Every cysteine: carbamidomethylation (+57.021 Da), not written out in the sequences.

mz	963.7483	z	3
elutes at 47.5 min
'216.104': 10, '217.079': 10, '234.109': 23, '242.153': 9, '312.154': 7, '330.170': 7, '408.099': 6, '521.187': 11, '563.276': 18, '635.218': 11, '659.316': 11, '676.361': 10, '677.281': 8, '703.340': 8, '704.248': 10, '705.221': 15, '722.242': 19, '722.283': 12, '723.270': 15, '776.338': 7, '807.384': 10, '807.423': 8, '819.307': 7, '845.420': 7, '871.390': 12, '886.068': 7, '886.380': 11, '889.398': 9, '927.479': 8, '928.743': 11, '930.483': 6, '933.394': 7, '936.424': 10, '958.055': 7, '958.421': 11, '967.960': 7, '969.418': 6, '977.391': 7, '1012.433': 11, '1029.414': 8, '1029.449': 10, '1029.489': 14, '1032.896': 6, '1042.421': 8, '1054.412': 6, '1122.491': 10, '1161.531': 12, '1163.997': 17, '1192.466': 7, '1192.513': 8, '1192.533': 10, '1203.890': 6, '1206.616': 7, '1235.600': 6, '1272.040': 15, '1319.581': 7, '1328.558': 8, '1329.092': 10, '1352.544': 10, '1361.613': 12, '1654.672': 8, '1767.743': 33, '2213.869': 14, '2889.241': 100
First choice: CCSINSPPLYCSSQIDAEMIDTLQS
Estimated confidence: confident, 99%
Modified residues: only the fixed ones | Molecular formula: C118H189N31O45S4 | Monoisotopic mass: 2888.2337 Da | Precursor error: -3.7 ppm | Bonds covered: 14 of 24 | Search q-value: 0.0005 | Protein match: Vitamin D-binding protein (Gc, P21614) | Protein positions: 452-476 | Neutral mass: 2888.223 Da
What each peak is: 234.109 y2; 563.276 y5; 676.361 y6; 807.384 y7; 936.424 y8; 1122.491 y10; 1235.600 y11; 408.099 b3; 521.187 b4; 635.218 b5; 819.307 b7; 1029.449 b9; 1192.513 b10; 1352.544 b11; 1654.672 b14; 1767.743 b15; 2213.869 b19; 217.079 y2-NH3; 330.170 y3-NH3; 659.316 y6-NH3; 704.248 b6-H2O; 705.221 b6-NH3; 1012.433 b9-NH3; 2889.241 parent

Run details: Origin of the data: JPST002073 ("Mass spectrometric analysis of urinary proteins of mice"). Taxon: Mus musculus. Sample conditions: material: urine. The digesting enzyme was trypsin. The mass spectrometer was TripleTOF 5600.